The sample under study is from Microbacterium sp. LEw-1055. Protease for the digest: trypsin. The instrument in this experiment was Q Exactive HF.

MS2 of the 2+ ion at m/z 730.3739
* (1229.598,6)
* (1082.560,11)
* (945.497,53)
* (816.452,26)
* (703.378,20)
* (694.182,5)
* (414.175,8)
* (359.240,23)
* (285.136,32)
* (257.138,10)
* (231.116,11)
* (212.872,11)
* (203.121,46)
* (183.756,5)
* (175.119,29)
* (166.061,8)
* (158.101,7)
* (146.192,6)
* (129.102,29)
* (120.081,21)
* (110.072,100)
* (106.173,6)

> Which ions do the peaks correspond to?
y1 = 175.12; y3 = 359.24; y6 = 703.38; y7 = 816.45; y8 = 945.50; y9 = 1082.56; b2 = 231.12; a2 = 203.12; int. FH-28 = 257.14; int. FH = 285.14; int. FHE = 414.18; immonium H = 110.07; immonium F = 120.08

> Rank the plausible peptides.
1) MVFHEITQDAIR, probability 99%

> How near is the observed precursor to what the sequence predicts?
The calculated m/z is 730.3717, so the error is +3.0 ppm.

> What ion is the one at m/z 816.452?
That's y7 at m/z 816.452, in other words the last 7 residues (ITQDAIR), charge 1+.

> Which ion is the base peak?
m/z: 110.072 | Ion: immonium H | Description: the immonium ion of histidine